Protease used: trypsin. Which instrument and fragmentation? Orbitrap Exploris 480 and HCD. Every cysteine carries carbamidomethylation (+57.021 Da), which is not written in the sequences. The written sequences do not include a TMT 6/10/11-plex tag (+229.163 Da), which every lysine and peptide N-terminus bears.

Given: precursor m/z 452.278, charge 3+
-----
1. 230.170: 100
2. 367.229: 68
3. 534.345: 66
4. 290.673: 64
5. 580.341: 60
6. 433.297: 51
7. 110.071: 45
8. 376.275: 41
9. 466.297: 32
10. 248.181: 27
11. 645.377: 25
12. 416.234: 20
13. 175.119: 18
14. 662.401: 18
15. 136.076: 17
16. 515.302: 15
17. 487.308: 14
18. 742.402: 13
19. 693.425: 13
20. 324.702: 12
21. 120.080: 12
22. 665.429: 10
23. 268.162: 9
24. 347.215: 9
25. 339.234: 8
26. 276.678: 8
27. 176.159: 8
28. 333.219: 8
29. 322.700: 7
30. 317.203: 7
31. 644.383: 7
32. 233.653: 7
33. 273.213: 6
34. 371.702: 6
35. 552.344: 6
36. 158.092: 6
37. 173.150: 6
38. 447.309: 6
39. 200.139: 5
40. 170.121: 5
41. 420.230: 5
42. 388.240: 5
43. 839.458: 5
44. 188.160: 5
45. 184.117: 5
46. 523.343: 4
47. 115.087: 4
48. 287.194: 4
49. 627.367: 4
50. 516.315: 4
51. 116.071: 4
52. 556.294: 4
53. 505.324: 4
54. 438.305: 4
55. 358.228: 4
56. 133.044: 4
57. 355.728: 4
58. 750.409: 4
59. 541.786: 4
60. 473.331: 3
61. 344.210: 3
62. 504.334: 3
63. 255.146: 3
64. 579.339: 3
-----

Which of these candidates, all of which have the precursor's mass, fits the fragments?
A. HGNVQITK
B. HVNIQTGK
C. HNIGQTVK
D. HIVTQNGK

Choice B, HVNIQTGK. The b and y ions that match come to 4 for A, 12 for B, 3 for C and 4 for D.

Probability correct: 99%
Peak annotations:
ion	m/z
immonium H	110.071
b1^2	184.117
intact tag	230.170
b2^2	233.653
b3^2	290.673
y4-H2O^2	322.700
a1	339.234
b4^2	347.215
b1	367.229
y1	376.275
y2	433.297
a2	438.305
b2	466.297
y3	534.345
a3	552.344
b3	580.341
y4-NH3	645.377
y4	662.401
a4	665.429
b4	693.425